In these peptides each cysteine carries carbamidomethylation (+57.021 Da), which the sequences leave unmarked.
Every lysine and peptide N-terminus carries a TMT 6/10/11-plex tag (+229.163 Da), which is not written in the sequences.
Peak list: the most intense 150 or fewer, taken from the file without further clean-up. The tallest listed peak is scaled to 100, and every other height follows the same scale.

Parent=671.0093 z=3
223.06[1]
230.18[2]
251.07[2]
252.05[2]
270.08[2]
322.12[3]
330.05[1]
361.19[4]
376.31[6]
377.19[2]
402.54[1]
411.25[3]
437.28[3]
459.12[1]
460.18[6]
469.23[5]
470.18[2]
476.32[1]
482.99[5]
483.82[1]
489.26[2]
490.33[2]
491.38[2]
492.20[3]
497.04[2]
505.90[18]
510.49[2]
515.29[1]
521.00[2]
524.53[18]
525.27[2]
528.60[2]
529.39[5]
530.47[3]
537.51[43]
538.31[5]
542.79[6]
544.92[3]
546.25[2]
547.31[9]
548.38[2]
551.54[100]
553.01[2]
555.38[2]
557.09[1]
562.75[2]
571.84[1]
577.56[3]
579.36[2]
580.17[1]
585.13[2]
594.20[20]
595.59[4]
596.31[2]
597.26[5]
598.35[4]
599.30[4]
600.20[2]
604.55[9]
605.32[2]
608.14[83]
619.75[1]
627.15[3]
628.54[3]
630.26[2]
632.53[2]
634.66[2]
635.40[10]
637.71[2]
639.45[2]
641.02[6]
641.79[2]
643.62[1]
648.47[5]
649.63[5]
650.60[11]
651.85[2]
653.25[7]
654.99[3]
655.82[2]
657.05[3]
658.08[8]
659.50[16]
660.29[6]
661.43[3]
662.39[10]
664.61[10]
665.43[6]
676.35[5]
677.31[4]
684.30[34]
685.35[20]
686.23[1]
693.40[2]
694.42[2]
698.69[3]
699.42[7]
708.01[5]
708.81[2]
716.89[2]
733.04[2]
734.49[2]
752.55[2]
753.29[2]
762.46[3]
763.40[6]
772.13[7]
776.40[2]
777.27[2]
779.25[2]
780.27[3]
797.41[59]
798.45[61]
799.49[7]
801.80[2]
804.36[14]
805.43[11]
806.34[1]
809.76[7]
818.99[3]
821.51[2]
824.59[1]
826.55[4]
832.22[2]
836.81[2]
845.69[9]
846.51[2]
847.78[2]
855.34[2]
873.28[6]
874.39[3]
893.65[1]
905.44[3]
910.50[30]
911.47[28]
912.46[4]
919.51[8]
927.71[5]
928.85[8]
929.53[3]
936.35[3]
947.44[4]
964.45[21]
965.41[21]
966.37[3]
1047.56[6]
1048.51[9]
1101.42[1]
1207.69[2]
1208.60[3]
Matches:
* MVSEQCHLLSQFFR | very strong, 99%
Modifications: only the fixed ones
Molecular formula: C86[13C]4H140N23[15N]O24S2
Mass error: +2.1 ppm
Source protein: tRNA (32-2'-O)-methyltransferase regulator THADA (THADA, Q6YHU6)
Protein's organism: Homo sapiens
Order not fixed by the main ion series: F13-R14
Marked peaks: y2 at 322.12 | y3 at 469.23 | y4 at 597.26 | y5 at 684.30 | y6 at 797.41 | y7 at 910.50 | y8 at 1047.56 | y8²⁺ at 524.53 | y9²⁺ at 604.55 | b1 at 361.19 | b2 at 460.18 | b3 at 547.31 | b4 at 676.35 | b5 at 804.36 | b6 at 964.45 | b7²⁺ at 551.54 | b8²⁺ at 608.14 | b9²⁺ at 664.61 | b12²⁺ at 845.69 | y10-H2O²⁺ at 659.50 | b6-NH3 at 947.44 | y3 iso1 at 470.18 | b3 iso1 at 548.38 | y5 iso1 at 685.35

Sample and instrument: Organism: Homo sapiens. Recorded for this sample: run type: fraction series; strain: Jurkat; material: cells; health: T-cell acute lymphoblastic leukemia cell line; time: 4 hours; tmt channels: vehicle (DMSO) x3, ALV1 1 µM, ALV2 1 µM; fraction: 5. The digesting enzyme was trypsin. Run on Orbitrap Fusion Lumos, fragmented with CID. Low-resolution MS/MS; allow 0.5 m/z on fragment masses.